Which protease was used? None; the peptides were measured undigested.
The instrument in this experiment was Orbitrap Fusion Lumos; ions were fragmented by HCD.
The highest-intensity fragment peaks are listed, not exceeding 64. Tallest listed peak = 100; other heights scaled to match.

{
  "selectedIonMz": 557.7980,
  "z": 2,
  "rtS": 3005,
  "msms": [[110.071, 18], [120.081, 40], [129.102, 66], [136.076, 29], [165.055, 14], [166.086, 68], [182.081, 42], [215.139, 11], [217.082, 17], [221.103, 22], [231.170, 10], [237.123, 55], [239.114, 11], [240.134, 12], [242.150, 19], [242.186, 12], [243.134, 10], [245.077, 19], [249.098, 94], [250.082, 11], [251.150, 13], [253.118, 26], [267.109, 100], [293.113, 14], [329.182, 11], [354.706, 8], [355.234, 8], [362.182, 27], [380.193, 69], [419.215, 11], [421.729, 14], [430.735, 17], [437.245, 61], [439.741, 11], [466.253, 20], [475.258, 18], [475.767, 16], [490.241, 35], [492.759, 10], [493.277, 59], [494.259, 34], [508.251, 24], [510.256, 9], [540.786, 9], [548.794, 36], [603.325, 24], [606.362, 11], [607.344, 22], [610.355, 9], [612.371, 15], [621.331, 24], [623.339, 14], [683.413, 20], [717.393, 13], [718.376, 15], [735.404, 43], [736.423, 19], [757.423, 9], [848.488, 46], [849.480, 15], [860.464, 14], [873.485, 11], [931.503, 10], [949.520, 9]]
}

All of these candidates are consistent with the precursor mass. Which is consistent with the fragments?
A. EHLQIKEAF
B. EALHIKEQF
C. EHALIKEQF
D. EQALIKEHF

A fits best. In terms of matched b and y ions, the counts are 13 for A, 4 for B, 6 for C and 5 for D.

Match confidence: secure
Fragment matches: [(267.109, "b2"), (249.098, "b2-H2O"), (380.193, "b3"), (166.086, "y1"), (493.277, "y8^2+"), (237.123, "y2"), (848.488, "y7"), (735.404, "y6"), (120.081, "immonium F"), (548.794, "prec-H2O^2+"), (490.241, "b4-H2O"), (494.259, "y4"), (362.182, "b3-H2O"), (508.251, "b4"), (621.331, "b5"), (603.325, "b5-H2O"), (607.344, "y5"), (466.253, "b8-H2O^2+"), (242.150, "int LQ"), (475.258, "b8^2+"), (110.071, "immonium H"), (430.735, "b7-H2O^2+"), (718.376, "y6-NH3"), (860.464, "b7-H2O"), (251.150, "int HL"), (717.393, "y6-H2O"), (242.186, "int IK"), (439.741, "b7^2+"), (239.114, "a2"), (329.182, "int KEA"), (931.503, "b8-H2O"), (355.234, "int LQI")]